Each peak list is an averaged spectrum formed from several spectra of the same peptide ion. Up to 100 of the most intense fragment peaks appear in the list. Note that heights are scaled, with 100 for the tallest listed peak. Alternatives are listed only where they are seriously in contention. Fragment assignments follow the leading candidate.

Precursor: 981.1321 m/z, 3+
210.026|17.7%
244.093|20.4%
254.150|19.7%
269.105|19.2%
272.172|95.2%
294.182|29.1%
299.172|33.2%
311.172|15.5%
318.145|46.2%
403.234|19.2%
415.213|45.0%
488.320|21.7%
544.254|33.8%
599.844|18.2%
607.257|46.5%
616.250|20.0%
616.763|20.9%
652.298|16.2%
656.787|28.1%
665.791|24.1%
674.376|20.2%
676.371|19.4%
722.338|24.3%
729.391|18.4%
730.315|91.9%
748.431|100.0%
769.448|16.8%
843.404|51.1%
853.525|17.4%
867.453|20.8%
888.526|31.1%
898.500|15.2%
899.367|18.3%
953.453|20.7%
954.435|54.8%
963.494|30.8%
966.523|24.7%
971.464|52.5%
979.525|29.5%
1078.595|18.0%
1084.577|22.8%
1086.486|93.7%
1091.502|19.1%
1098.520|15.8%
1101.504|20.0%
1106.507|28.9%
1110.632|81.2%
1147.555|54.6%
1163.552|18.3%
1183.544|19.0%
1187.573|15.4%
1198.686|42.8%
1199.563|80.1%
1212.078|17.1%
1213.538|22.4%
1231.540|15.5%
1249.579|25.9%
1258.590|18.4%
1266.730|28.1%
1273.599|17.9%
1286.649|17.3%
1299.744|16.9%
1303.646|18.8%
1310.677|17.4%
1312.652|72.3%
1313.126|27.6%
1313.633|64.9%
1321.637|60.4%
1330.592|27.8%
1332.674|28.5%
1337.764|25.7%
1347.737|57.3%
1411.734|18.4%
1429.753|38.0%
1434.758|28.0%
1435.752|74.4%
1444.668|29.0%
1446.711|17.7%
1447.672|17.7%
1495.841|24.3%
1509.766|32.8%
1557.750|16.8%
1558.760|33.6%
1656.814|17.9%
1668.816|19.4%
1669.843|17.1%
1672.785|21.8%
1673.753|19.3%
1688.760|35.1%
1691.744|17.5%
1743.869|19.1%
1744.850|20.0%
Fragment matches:
415.213 → y3 +HMK
544.254 → y4 +E
730.315 → y6 +GE
843.404 → y7 +L
971.464 → y8 +Q
1086.486 → y9 +D
1199.563 → y10 +L
1312.652 → y11 +I
1411.734 → y12 +V
1656.814 → y15 +SGT
1743.869 → y16 +S
1163.552 → y21^2
1273.599 → y23^2 +GY
299.172 → b3 +ANL
729.391 → b7
953.453 → y8-18
954.435 → y8-17
1098.520 → y20-17^2
1313.126 → y24-18^2
1313.633 → y24-17^2
318.145 → internal PGY
1744.850 → y16 isotope
Proposed peptides:
#1 ANLPGYLGN[Deamidated]C[Carbamidomethyl]HSSGTVILDQLGEEHMK - 0.85
#2 AN[Deamidated]LPGYLGNC[Carbamidomethyl]HSSGTVILDQLGEEHMK - 0.15
The doubt is over which residue is modified.
Chemical formula: C125H197N35O43S2
Theoretical neutral mass: 2940.3746 Da
Share of listed intensity explained: 32%
Cleavages seen: 15 of 26

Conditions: Material from Escherichia coli was analysed. For these spectra the fragmentation method was HCD.